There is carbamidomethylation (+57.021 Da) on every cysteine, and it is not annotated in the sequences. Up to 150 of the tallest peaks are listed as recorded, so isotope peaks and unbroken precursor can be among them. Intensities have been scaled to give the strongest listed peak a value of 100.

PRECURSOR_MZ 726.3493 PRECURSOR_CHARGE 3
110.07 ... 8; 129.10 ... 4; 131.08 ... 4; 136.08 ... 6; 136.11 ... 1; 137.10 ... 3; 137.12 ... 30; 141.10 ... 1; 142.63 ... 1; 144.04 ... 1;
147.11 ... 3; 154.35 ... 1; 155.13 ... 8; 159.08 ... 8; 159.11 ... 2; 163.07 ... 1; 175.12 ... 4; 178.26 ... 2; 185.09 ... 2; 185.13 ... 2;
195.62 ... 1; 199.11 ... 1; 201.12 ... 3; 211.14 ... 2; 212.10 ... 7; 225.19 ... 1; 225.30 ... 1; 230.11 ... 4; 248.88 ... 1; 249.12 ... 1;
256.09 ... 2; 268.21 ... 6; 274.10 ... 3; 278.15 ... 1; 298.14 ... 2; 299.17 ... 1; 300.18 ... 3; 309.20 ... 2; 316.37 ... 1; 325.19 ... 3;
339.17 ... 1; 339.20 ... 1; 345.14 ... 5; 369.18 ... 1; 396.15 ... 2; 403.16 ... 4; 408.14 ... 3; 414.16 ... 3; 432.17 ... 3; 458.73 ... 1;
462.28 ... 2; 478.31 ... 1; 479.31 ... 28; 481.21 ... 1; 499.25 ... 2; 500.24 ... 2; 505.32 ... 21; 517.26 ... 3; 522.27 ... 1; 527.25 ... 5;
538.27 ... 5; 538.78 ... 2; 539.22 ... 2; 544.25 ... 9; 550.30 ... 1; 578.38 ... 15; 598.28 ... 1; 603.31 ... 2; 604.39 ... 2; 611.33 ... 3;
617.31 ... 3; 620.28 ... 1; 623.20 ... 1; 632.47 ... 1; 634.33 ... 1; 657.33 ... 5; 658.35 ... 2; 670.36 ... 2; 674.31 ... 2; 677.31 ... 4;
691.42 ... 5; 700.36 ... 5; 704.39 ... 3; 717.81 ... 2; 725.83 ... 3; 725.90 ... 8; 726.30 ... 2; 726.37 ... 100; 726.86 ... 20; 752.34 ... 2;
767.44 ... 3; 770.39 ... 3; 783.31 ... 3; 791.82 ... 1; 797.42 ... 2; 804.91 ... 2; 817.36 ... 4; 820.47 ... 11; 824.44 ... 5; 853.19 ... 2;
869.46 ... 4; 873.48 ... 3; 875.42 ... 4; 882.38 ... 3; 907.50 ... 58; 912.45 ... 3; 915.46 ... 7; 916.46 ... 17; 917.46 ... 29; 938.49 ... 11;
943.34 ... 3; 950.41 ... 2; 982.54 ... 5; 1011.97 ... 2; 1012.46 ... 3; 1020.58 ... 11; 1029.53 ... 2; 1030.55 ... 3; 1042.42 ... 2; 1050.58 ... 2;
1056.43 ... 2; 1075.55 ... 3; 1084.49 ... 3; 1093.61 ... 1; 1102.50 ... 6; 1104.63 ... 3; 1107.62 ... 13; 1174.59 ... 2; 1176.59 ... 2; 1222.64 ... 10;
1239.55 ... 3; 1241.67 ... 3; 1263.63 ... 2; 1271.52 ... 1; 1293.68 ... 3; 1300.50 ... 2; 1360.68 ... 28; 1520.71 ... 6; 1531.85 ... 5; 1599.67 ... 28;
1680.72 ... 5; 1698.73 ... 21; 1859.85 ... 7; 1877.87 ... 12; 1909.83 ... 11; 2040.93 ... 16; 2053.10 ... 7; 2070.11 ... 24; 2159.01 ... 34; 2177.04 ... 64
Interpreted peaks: 155.13 -> y1, 268.21 -> y2, 479.31 -> y4, 578.38 -> y5, 824.44 -> y7, 938.49 -> y8, 1075.55 -> y9, 538.27 -> y9²⁺, 1176.59 -> y10, 1263.63 -> y11, 1360.68 -> y12, 1520.71 -> y13, 1877.87 -> y16, 2040.93 -> y17, 300.18 -> b2, 544.25 -> b4, 657.33 -> b5, 817.36 -> b6, 1102.50 -> b9, 1239.55 -> b10, 620.28 -> b10²⁺, 677.31 -> b11²⁺, 1599.67 -> b13, 1698.73 -> b14, 1909.83 -> b16, 1011.97 -> b17²⁺, 137.12 -> y1-H2O, 462.28 -> y4-NH3, 752.34 -> y13-NH3²⁺, 1859.85 -> y16-H2O, 1012.46 -> y17-NH3²⁺, 1084.49 -> b9-H2O, 791.82 -> b13-NH3²⁺, 1680.72 -> b14-H2O, 2177.04 -> precursor, 325.19 -> int. PNI, 408.14 -> int. YED, 110.07 -> Imm-H, 136.08 -> Imm-Y
Candidate peptides: {"K[Label:13C(6)15N(2)]YEDICPSTHNMDVPNIK[Label:13C(6)15N(2)]": 0.99}
PTMs: a heavy SILAC label on K1 and a heavy SILAC label on K18
Elemental formula: C80[13C]12H145N21[15N]4O31S2
Intensity explained: 39%
Bond coverage: 14 of 17
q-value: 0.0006
Neutral mass: 2176.026 Da
Order taken from the database: E3-D4, M12-D13, P15-N16

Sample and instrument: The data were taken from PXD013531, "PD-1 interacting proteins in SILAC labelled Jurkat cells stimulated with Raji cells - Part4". Sample source (organism): Homo sapiens. Recorded for this sample: strain: Jurkat T cells with heavy-labelled Raji B cells; material: PD-1-OST affinity-purified complexes from cell lysate; extract: Strep-Tactin affinity purification. Digested with trypsin. The instrument was Orbitrap Fusion Lumos. These are deconvoluted peaks, so an ion of higher charge, the precursor included, can appear at its 1+ m/z.